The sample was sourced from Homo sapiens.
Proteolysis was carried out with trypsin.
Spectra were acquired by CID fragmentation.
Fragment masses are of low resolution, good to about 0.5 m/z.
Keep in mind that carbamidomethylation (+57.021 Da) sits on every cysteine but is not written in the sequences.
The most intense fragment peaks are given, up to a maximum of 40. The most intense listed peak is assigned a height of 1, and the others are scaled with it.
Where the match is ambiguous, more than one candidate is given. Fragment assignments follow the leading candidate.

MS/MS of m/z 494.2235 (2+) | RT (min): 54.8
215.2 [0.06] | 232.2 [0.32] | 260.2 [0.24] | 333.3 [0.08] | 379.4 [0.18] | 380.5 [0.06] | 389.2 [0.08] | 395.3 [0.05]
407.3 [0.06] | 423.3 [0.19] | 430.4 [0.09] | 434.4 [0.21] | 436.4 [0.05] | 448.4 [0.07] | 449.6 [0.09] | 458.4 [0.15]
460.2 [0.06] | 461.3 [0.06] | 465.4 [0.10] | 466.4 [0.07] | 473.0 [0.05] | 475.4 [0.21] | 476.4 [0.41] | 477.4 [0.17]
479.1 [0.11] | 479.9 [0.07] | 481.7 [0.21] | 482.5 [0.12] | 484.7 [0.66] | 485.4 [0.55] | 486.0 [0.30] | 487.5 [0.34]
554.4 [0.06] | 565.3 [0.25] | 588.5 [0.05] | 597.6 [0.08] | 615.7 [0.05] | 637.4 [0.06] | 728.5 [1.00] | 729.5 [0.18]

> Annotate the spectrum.
333.3 y3 +ASR; 434.4 y4 +T; 565.3 y5 +M; 728.5 y6 +Y; 260.2 b2 +CV; 423.3 b3 +Y; 554.4 b4 +M; 637.4 b5-H2O; 232.2 a2; 395.3 a3; 484.7 precursor-H2O^2; 729.5 y6 M+1

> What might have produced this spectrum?
1) CVYMTASR	99%

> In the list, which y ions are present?
y3, y4, y5 and y6.

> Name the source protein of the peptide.
C-type mannose receptor 2 (MRC2, Q9UBG0), residues 927 to 934.

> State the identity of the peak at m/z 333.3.
That's y3 at m/z 333.3, in other words the last 3 residues (ASR), charge 1+.